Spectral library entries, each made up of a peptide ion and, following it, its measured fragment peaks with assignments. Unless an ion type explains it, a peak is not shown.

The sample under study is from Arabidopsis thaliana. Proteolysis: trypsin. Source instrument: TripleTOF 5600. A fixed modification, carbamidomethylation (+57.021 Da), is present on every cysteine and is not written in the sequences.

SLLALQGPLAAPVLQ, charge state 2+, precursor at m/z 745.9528
130.049 / 17 <y1-NH3>
147.074 / 25 <y1>
260.158 / 75 <y2>
282.182 / 17 <internal-PLA>
314.204 / 17 <b3>
456.279 / 92 <y4>
498.322 / 25 <b5>
527.316 / 50 <y5>
808.490 / 17 <y8>
865.514 / 17 <y9>
964.591 / 33 <b10>
993.569 / 42 <y10>
1017.625 / 17 <b11-H2O>
1035.621 / 100 <b11>
1231.746 / 25 <b13>
1344.838 / 67 <b14>
Confidence: 0.99